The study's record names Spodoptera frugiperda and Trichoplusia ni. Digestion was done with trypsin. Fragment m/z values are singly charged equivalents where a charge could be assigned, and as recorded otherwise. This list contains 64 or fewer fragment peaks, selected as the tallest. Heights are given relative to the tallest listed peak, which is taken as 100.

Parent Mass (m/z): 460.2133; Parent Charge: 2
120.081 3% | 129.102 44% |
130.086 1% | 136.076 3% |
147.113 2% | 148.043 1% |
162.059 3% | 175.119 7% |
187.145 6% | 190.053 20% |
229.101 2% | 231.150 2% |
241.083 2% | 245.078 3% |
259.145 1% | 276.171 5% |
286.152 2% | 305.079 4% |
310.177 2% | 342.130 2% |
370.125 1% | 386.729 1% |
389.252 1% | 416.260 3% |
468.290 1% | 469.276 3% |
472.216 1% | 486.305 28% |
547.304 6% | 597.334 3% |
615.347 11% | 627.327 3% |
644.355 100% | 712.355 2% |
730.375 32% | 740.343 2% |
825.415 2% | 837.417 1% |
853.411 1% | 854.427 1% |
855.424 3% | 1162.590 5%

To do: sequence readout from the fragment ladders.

The 2+ precursor at m/z 460.2133 corresponds to a neutral mass of 918.412 Da.

y series, read from the C-terminus, beginning at water plus a proton (19.018):
y1 175.119: +156.101 = R
y3 389.252: +214.133 = a gap, perhaps L/I + T
y4 486.305: +97.053 = P
y5 615.347: +129.042 = E
y6 730.375: +115.028 = D
Remaining mass between the last y ion and MH+: 189.04 = M(+15.99) with the terminal +42.01

b ladder, read from the N-terminal end, beginning with a proton (1.007):
b1 190.053: +189.046 = M(+15.99) with the terminal +42.01
b2 305.079: +115.026 = D

These steps get as far as (ac)-M(ox)DEP[gap 214.133]R, leaving the gaps open.

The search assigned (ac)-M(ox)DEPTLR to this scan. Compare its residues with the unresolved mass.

214.133 Da is TL, whose residues add up to 214.132.
Calculated mass 918.412 Da; observed 918.412 Da.

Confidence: 0.98
Peak labels:
ion	m/z
a1	162.059
y1	175.119
b1	190.053
b2-CH4SO	241.083
b2	305.079
internal-DEP	342.130
b3-CH4SO	370.125
y3	389.252
y4-H2O	468.290
y4-NH3	469.276
y4	486.305
y5-H2O	597.334
y5	615.347
y6	730.375